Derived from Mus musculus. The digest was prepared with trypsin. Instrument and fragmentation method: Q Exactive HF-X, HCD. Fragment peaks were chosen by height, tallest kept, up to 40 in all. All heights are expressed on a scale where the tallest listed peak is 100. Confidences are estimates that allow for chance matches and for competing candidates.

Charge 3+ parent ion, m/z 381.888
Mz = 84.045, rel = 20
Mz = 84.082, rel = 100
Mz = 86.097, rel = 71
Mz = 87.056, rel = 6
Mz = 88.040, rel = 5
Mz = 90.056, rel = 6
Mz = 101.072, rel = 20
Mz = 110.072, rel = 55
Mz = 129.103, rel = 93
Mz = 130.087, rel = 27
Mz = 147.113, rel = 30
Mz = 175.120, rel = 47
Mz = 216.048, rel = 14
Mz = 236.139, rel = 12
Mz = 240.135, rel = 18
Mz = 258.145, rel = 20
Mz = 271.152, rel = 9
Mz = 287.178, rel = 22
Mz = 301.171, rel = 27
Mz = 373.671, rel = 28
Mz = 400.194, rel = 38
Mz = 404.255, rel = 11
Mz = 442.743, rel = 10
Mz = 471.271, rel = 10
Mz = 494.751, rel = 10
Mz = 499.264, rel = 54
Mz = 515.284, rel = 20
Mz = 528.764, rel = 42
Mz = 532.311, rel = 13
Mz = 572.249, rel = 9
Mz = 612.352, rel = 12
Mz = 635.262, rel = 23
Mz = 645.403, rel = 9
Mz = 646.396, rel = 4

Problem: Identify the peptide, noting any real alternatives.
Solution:
#1 NREVLQKEK (confidence 99%)

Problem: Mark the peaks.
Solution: 84.045 -> imm. E-18; 84.082 -> imm. K-17; 86.097 -> imm. L/I; 87.056 -> a1; 101.072 -> imm. Q; 129.103 -> y1-18; 130.087 -> y1-17; 147.113 -> y1; 258.145 -> y2-18; 271.152 -> b2; 400.194 -> b3; 404.255 -> y3; 471.271 -> a4; 499.264 -> b4; 515.284 -> y4-17; 532.311 -> y4; 612.352 -> b5; 645.403 -> y5